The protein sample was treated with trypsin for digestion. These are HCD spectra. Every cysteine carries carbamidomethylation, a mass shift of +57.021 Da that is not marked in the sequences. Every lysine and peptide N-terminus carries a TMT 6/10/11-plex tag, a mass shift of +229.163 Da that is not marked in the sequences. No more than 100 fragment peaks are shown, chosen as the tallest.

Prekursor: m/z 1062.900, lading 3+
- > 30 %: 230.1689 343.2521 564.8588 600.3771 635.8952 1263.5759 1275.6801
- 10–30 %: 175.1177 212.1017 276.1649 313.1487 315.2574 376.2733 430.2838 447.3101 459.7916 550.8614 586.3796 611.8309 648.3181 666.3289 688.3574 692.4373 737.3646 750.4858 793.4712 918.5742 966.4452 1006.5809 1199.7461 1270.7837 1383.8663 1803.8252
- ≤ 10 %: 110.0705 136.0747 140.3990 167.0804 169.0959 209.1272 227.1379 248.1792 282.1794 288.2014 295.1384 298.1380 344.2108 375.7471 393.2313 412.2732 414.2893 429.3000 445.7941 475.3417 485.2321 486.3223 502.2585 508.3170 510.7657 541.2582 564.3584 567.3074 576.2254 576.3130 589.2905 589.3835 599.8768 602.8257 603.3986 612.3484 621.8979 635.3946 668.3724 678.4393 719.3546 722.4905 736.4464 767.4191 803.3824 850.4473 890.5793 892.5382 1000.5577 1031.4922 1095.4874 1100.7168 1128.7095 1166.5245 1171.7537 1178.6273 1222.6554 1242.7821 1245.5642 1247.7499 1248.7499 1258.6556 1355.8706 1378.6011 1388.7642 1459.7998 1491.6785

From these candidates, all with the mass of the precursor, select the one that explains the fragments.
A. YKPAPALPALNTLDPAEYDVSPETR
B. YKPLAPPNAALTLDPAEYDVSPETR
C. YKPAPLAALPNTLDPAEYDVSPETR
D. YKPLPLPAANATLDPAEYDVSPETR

The peptide is YKPAPLAALPNTLDPAEYDVSPETR (C).

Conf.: firm, 99%
Peak annotations: 600.38: b_7²⁺; 1263.58: y_11; 635.90: b_8²⁺; 230.17: whole tag; 564.86: b_6²⁺; 688.36: y_6; 459.79: b_4²⁺; 1270.78: b_8; 750.49: b_2; 918.57: b_4; 212.10: PN internal; 1199.75: b_7; 313.15: PNT internal; 175.12: y_1; 966.45: y_8; 276.16: y_2; 1383.87: b_9; 692.44: b_9²⁺; 1803.83: y_16; 1378.60: y_12; 502.26: y_4; 589.29: y_5; 541.26: PNTLD internal; 136.07: immonium Y; 375.75: b_2²⁺; 890.58: a_4; 803.38: y_7; 1128.71: b_6; 295.14: PNT-H2O internal; 722.49: a_2; 508.32: b_5²⁺; 169.10: PA internal; 1095.49: y_9; 485.23: y_4-NH3; 1242.78: a_8; 298.14: PAE internal; 1166.52: y_10; 1355.87: a_9; 576.23: PAEYD internal; 393.23: b_1; 1171.75: a_7; 282.18: APL internal; 1100.72: a_6; 1245.56: y_11-H2O; 1491.68: y_13